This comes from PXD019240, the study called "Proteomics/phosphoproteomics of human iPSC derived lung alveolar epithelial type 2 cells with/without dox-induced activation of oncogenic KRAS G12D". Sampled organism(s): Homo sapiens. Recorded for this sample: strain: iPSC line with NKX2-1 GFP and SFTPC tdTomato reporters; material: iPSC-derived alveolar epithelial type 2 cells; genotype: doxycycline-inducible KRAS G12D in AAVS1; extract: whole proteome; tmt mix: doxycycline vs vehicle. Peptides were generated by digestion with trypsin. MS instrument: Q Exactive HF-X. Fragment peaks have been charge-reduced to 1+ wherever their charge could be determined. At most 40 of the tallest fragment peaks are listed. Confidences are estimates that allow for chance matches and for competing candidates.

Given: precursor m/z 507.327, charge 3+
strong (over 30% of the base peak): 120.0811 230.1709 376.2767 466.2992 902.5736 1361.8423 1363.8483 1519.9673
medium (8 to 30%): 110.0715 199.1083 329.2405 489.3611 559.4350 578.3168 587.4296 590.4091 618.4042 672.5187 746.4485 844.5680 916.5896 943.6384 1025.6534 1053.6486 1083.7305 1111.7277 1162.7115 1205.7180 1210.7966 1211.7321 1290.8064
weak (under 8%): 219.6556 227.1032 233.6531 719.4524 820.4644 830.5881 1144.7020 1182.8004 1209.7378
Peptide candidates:
  [TMT6plex]-K[TMT6plex]LSDLEK[TMT6plex] (confidence 0.90)
Modifications: a TMT 6/10/11-plex tag on the N-terminus, a TMT 6/10/11-plex tag on K1 and a TMT 6/10/11-plex tag on K7
Calculated monoisotopic mass: 1518.9590 Da
Backbone bonds with an ion: 4 of 6
Protein match: CAP-Gly domain-containing linker protein 1 (CLIP1, P30622)
Residues: 1007-1013
Species: Homo sapiens
Observed mass: 1518.959 Da
Peak assignments: 230.1709: tag ion | 376.2767: y1 | 559.4350: a1 | 587.4296: b1 | 618.4042: y3 | 672.5187: a2 | 820.4644: y5 | 902.5736: b4 | 1144.7020: b6 | 1519.9673: precursor